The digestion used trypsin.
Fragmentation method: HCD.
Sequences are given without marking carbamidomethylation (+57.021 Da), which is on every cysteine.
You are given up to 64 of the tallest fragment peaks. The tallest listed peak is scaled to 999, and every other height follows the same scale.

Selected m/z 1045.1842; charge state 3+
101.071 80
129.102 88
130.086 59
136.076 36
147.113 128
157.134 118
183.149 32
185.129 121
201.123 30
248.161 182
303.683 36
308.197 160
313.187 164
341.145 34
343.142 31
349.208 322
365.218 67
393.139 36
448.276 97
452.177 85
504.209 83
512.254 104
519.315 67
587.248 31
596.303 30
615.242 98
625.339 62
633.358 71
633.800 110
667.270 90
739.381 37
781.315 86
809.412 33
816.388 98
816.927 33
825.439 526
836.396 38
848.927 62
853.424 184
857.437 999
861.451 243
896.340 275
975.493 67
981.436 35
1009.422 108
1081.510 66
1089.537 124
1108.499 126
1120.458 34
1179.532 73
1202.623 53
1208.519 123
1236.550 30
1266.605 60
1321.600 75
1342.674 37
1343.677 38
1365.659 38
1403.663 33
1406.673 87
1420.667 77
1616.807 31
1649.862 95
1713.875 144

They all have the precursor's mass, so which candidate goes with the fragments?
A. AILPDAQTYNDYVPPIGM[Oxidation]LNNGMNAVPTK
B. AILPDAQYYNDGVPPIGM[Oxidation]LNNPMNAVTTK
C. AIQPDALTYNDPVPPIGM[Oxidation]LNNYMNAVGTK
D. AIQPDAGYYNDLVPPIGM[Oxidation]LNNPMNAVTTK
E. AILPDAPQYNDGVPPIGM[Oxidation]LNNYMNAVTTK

D
The b and y ions that match come to 4 for A, 17 for B, 5 for C, 21 for D and 7 for E.

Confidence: 0.99
Assigned peaks: Imm-Q = 101.071 | y1-18 = 129.102 | y1-17 = 130.086 | Imm-Y = 136.076 | y1 = 147.113 | a2 = 157.134 | b2 = 185.129 | internal VT = 201.123 | y2 = 248.161 | internal PPI = 308.197 | b3 = 313.187 | internal QPD = 341.145 | internal NPM = 343.142 | y3 = 349.208 | internal PPIG = 365.218 | internal YND = 393.139 | y4 = 448.276 | internal PDAGY = 504.209 | internal PPIGM[Oxidation] = 512.254 | y5 = 519.315 | b6 = 596.303 | internal PPIGM[Oxidation]L = 625.339 | y6 = 633.358 | internal PDAGYY = 667.270 | b8 = 816.388 | y16-64^2+ = 825.439 | y16-17^2+ = 848.927 | y16^2+ = 857.437 | y8 = 861.451 | y9 = 975.493 | y10 = 1089.537 | y11 = 1202.623 | b11 = 1208.519 | b12 = 1321.600 | y13-64 = 1342.674 | y13-64 M+1 = 1343.677 | y13 = 1406.673 | b13 = 1420.667 | y15 = 1616.807 | y16-64 = 1649.862 | y16 = 1713.875